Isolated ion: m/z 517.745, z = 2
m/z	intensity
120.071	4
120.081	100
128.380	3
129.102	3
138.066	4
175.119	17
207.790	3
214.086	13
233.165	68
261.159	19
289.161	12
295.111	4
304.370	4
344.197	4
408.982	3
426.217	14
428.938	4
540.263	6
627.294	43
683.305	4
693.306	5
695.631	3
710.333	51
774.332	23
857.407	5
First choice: LFM(ox)SNHNR - near certain, 99%
Modified residues: oxidation on M3 | Molecular formula: C43H67N15O13S | Theoretical neutral mass: 1033.4763 Da | Bonds covered: 6 of 7
Ion assignments: immonium F (120.08), y1 (175.12), a2 (233.17), b2 (261.16), y2 (289.16), internal FM(ox) (295.11), b3-64 (344.20), y3 (426.22), y4 (540.26), y5 (627.29), y6-64 (710.33), y6 (774.33)

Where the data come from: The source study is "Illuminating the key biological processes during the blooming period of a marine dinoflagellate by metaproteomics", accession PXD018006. This sample is of Prorocentrum donghaiense origin. The sample: material: cells (field phytoplankton); setting: coastal sea, dinoflagellate bloom area; extract: tryptic peptides, high-pH reversed-phase fraction. The sample was digested using trypsin. Acquisition: HCD on Q Exactive HF.